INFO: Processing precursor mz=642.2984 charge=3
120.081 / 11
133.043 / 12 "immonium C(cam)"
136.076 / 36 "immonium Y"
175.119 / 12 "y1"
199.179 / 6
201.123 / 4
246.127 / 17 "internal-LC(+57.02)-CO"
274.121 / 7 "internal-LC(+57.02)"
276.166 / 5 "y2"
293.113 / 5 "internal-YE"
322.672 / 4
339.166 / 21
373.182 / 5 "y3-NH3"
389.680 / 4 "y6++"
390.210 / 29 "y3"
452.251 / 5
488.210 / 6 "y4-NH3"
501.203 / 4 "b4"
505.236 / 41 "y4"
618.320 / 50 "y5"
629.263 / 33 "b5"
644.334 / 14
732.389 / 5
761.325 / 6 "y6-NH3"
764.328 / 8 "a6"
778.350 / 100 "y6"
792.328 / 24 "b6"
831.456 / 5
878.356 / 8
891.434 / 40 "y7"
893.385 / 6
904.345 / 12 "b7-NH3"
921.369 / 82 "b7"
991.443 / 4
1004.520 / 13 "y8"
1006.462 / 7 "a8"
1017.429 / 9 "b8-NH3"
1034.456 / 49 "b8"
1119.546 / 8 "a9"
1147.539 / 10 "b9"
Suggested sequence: (+43.01)-ADRDQYELLC(+57.02)LDNTR
Assignment confidence: 0.85
Could also be: something unlisted (confidence 0.15)
Modifications: carbamylation on the N-terminus and carbamidomethylation on C10
Monoisotopic mass: 1923.8745 Da
Intensity explained: 87%
Source protein: Serotransferrin (TF, P02787)
Protein positions: 237-251
Stretches of unproven order: A1-D4

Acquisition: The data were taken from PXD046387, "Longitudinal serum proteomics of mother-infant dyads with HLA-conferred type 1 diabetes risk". Source organism: Homo sapiens. Protease for the digest: trypsin. Fragmentation by HCD; spectra measured on Q Exactive HF.